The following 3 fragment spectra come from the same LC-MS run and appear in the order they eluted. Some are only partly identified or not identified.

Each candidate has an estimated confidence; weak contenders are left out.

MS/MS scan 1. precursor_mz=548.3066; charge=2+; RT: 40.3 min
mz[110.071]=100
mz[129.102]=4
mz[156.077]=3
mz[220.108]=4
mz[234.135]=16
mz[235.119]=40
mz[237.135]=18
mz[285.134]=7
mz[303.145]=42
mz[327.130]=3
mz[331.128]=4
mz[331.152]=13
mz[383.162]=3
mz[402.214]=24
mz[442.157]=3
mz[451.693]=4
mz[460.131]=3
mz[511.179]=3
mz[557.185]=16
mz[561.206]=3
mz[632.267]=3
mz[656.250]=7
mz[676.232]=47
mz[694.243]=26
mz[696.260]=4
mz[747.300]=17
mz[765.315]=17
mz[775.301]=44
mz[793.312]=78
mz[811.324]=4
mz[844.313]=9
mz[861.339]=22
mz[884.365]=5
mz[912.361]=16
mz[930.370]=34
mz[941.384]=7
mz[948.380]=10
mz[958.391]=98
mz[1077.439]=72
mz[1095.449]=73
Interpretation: not identified
Seems to contain ions of: HPNDDDVHF, charge 2, m/z 548.23; its peaks: 235.119 -> b2; 303.145 -> y2; 402.214 -> y3; 632.267 -> y5; 694.243 -> b6; 793.312 -> b7; 861.339 -> y7; 930.370 -> b8; 958.391 -> y8

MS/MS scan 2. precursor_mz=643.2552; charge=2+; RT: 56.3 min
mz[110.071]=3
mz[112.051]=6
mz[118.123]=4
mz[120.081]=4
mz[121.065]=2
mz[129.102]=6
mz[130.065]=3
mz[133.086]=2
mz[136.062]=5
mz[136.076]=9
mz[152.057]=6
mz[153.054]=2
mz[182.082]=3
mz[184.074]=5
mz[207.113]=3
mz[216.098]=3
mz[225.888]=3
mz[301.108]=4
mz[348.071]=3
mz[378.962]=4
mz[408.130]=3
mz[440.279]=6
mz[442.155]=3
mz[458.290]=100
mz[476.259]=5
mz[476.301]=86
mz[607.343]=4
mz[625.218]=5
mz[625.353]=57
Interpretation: no reliable match

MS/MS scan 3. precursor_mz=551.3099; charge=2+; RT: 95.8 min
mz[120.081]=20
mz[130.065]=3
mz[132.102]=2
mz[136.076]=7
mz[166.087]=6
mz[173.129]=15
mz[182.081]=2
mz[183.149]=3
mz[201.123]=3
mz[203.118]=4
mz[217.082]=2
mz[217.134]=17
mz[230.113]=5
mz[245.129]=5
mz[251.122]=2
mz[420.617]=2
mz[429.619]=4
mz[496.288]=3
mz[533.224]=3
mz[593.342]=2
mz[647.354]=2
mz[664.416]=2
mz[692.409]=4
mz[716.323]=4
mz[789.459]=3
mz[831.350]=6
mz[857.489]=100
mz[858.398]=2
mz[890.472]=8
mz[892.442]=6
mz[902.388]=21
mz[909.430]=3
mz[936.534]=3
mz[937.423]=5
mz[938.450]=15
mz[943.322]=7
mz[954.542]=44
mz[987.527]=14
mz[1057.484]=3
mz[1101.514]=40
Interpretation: unassigned

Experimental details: The sample was sourced from Homo sapiens. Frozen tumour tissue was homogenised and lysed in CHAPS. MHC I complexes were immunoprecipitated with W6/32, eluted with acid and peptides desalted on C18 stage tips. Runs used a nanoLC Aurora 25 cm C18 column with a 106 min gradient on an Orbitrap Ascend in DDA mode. Experimental condition: material: primary tumor tissue (rectum); clinical group: rectum adenocarcinoma; extract: HLA class I peptides (W6/32 immunoprecipitation). Keep in mind that nobody digested this sample with a protease before measuring it. MS instrument: Orbitrap Ascend.